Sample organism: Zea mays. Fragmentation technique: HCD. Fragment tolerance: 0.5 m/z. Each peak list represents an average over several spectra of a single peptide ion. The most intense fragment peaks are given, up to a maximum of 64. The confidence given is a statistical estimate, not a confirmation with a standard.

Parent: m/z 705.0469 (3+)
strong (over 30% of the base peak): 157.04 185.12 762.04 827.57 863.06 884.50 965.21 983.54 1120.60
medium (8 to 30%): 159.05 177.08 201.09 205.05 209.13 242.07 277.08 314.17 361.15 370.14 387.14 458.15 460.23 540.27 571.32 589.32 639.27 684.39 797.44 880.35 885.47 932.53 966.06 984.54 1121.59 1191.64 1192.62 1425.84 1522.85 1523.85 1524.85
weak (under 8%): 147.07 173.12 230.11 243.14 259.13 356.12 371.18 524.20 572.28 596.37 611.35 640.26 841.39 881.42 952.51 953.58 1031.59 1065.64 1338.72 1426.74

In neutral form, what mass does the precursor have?
Multiplying (m/z − 1.00728) by 3 gives a neutral mass of 2112.119 Da.

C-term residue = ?
R (arginine).

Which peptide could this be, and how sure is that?
ALGFAMPSFAHVSLILAPDR
Probability: 99%
Lower-ranked matches: nothing close

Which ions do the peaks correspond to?
| m/z | ion |
|---|---|
| 387.14 | y3 |
| 458.15 | y4 |
| 230.11 | y4++ |
| 571.32 | y5 |
| 684.39 | y6 |
| 797.44 | y7 |
| 884.50 | y8 |
| 983.54 | y9 |
| 1120.60 | y10 |
| 1191.64 | y11 |
| 596.37 | y11++ |
| 1338.72 | y12 |
| 1425.84 | y13 |
| 1522.85 | y14 |
| 762.04 | y14++ |
| 827.57 | y15++ |
| 863.06 | y16++ |
| 965.21 | y18++ |
| 185.12 | b2 |
| 242.07 | b3 |
| 460.23 | b5 |
| 370.14 | y3-NH3 |
| 361.15 | a4 |
| 157.04 | y1-H2O or a2 |
| 572.28 | y5 iso1 |
| 885.47 | y8 iso1 |
| 984.54 | y9 iso1 |
| 1121.59 | y10 iso1 |
| 1192.62 | y11 iso1 |
| 1426.74 | y13 iso1 |
| 1523.85 | y14 iso1 |